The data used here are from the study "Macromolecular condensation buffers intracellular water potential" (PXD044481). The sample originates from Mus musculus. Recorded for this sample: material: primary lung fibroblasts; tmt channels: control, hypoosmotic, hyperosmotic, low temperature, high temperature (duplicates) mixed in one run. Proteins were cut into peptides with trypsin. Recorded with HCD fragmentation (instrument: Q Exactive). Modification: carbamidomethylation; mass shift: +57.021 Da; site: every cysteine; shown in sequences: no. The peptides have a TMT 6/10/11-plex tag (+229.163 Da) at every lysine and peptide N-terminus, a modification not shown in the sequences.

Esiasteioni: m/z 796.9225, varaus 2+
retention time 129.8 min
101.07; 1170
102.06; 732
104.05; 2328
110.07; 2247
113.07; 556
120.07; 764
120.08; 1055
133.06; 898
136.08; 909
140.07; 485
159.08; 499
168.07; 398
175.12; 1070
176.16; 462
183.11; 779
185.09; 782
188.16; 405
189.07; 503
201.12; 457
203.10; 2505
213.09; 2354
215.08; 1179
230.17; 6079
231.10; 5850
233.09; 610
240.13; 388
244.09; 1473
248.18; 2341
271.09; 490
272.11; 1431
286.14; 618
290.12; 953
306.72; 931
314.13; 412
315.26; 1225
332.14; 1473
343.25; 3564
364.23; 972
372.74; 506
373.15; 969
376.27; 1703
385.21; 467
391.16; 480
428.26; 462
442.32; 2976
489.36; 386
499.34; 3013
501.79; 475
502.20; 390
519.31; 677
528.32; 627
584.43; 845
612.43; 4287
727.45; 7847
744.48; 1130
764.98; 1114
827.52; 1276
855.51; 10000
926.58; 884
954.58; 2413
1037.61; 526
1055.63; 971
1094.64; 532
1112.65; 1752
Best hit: IVGLDQVTGMTET
Confidence: secure
Not ruled out: none in contention
Modified residues: only the fixed ones
Theoretical neutral mass: 1591.8330 Da
Explained intensity: 71%
Protein: Myosin-10 (Myh10, Q61879)
Neutral mass: 1591.830 Da
Specificity: one end was not made by the enzyme
Peak identities:
855.51 b6
727.45 b5
230.17 tag ion
231.10 y2-H2O
612.43 b4
343.25 b1
499.34 b3
442.32 b2
954.58 b7
104.05 M immonium
1112.65 b9
244.09 int. DQ
332.14 y3-H2O
272.11 int. TGM-H2O
827.52 a6
315.26 a1
215.08 int. MT-H2O
101.07 Q immonium
1055.63 b8
290.12 int. TGM
926.58 a7
584.43 a4
183.11 int. VT-H2O
120.07 y1
102.06 y1-H2O
286.14 int. GLD
233.09 int. MT
1094.64 b9-H2O
1037.61 b8-H2O
189.07 int. GM
159.08 int. TG
391.16 int. TGMT
385.21 int. VGLD
201.12 int. VT